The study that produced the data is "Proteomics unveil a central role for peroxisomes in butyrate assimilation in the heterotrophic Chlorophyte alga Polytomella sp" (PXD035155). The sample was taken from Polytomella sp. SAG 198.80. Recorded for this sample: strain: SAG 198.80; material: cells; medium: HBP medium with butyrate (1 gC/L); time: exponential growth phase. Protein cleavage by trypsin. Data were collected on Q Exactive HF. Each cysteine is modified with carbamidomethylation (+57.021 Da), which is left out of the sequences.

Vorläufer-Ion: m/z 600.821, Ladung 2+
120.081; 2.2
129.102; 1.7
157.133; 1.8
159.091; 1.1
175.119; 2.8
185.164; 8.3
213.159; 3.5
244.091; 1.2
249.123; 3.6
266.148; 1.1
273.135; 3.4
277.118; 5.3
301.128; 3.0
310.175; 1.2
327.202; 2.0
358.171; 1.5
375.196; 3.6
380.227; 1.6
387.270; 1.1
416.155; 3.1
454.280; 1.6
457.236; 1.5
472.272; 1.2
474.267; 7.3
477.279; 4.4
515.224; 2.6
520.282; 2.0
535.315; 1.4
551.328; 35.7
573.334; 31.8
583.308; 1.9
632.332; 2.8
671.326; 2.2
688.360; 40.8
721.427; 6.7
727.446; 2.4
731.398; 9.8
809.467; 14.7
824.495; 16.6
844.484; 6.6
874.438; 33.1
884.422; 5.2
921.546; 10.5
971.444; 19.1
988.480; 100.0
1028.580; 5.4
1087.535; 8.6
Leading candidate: LVNWDVVAER, very high, 99%
Mods: none | Theoretical neutral mass: 1199.6299 Da | Share of listed intensity explained: 63% | Bond coverage: 7 of 9 | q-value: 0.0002 | Neutral mass: 1199.627 Da
Assigned peaks: 175.12 = y1 +R, 375.20 = y3 +AE, 474.27 = y4 +V, 573.33 = y5 +V, 688.36 = y6 +D, 874.44 = y7 +W, 988.48 = y8 +N, 213.16 = b2 +LV, 327.20 = b3 +N, 358.17 = y3-NH3, 457.24 = y4-NH3, 671.33 = y6-NH3, 971.44 = y8-NH3, 310.18 = b3-NH3, 185.16 = a2, 273.14 = NW-CO internal, 301.13 = NW internal, 416.16 = NWD internal, 515.22 = VNWD internal, 159.09 = W immonium